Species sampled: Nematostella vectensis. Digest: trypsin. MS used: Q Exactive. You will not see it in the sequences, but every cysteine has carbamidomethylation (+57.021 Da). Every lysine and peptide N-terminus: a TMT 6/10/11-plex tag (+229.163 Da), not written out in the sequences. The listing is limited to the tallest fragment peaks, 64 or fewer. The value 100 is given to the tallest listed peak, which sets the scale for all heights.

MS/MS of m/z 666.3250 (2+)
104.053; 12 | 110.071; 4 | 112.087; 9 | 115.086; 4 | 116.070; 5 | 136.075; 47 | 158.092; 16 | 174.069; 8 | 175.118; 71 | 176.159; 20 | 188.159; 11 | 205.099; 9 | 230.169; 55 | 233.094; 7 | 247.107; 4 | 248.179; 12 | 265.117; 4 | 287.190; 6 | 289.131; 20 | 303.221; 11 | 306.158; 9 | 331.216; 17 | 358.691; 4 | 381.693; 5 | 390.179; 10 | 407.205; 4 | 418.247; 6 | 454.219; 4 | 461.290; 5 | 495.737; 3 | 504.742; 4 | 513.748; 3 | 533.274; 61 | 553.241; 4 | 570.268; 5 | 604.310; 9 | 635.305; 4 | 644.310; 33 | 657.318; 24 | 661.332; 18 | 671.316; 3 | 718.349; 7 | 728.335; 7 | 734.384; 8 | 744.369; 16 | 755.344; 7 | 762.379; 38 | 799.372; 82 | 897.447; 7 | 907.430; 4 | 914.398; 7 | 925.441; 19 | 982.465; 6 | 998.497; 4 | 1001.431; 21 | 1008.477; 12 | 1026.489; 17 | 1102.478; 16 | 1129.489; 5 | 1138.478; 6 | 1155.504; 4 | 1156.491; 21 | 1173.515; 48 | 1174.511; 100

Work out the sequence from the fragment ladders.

At charge 2+, a precursor m/z of 666.3250 gives a neutral mass of 1330.635 Da.

y series | from C-terminus | start H2O + H+ (19.018):
y1 175.118: +156.100 = R
y2 306.158: +131.040 = M
y3 407.205: +101.047 = T
y4 570.268: +163.063 = Y
y5 671.316: +101.048 = T
y6 728.335: +57.019 = G
y7 799.372: +71.037 = A
y8 914.398: +115.026 = D
y9 1001.431: +87.033 = S
From: last y ion; to: whole peptide (MH+); difference: 330.21 = T with the terminal +229.16

b ions: N-terminus first, starting mass one proton (1.007):
b1 331.216: +330.209 = T with the terminal +229.16
b2 418.247: +87.031 = S
b3 533.274: +115.027 = D
b4 604.310: +71.036 = A
b5 661.332: +57.022 = G
b6 762.379: +101.047 = T
b7 925.441: +163.062 = Y
b8 1026.489: +101.048 = T
The whole peptide (MH+ - H2O) lies 287.14 above the last b ion, matching possibly M + R, or T + W (order not shown)

The sequence assigned to this spectrum is TSDAGTYTMR, and its computed mass is 1330.639 Da.

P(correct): 99%
Matched peaks: 104.053: Imm-M, 112.087: Imm-R-NH3, 136.075: Imm-Y, 158.092: y1-NH3+, 175.118: y1+, 205.099: int(TM-CO), 230.169: intact tag, 233.094: int(TM), 247.107: int(TY-H2O), 265.117: int(TY), 289.131: y2-NH3+, 303.221: a1+, 306.158: y2+, 331.216: b1+, 390.179: y3-NH3+, 407.205: y3+, 418.247: b2+, 533.274: b3+, 553.241: y4-NH3+, 570.268: y4+, 604.310: b4+, 657.318: precursor-H2O++, 661.332: b5+, 671.316: y5+, 728.335: y6+, 734.384: a6+, 744.369: b6-H2O+, 762.379: b6+, 799.372: y7+, 897.447: a7+, 907.430: b7-H2O+, 914.398: y8+, 925.441: b7+, 998.497: a8+, 1001.431: y9+, 1008.477: b8-H2O+, 1026.489: b8+